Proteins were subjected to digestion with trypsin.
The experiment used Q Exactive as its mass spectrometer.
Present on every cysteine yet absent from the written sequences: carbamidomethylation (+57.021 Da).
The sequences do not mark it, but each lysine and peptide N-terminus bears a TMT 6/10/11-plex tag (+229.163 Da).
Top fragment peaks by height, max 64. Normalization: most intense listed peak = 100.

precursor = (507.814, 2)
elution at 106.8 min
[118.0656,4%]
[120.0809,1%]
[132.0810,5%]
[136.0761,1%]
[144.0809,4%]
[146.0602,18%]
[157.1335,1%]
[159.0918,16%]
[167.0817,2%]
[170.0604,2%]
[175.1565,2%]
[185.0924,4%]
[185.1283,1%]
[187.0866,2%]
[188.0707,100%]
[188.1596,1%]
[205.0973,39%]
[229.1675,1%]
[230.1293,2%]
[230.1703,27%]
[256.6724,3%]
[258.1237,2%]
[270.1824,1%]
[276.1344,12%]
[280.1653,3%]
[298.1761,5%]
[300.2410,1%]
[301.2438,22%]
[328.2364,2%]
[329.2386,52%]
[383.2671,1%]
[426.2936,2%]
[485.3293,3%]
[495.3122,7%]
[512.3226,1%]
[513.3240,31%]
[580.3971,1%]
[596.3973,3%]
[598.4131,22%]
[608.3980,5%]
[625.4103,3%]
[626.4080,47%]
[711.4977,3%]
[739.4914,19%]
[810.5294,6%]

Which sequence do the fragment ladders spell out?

Precursor record: m/z 507.814 | charge 2+ | neutral mass 1013.613 Da.

The b ladder begins at 1.007 (a proton) and is read from the N-terminus:
b1 329.2386: +328.2313 = V with the terminal +229.16
b2 426.2936: +97.0550 = P
b3 513.3240: +87.0304 = S
b4 626.4080: +113.0840 = L/I
b5 739.4914: +113.0834 = L/I
b6 810.5294: +71.0380 = A
Subtract the last b ion from the whole peptide (MH+, less water): 186.08 = W

So the match is VPSILAW, and its mass works out to 1013.611 Da. Telling L from I takes more than these masses.

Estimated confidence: very high, 99%
Identified fragments: [(157.1335, "internal LA-CO"), (159.0918, "Imm-W"), (167.0817, "internal PS-H2O"), (185.0924, "internal PS"), (185.1283, "internal LA"), (187.0866, "y_1-H2O"), (205.0973, "y_1"), (230.1703, "whole tag"), (258.1237, "y_2-H2O"), (276.1344, "y_2"), (280.1653, "internal PSI-H2O"), (298.1761, "internal PSI"), (301.2438, "a_1"), (329.2386, "b_1"), (426.2936, "b_2"), (485.3293, "a_3"), (495.3122, "b_3-H2O"), (513.3240, "b_3"), (598.4131, "a_4"), (608.3980, "b_4-H2O"), (626.4080, "b_4"), (711.4977, "a_5"), (739.4914, "b_5"), (810.5294, "b_6")]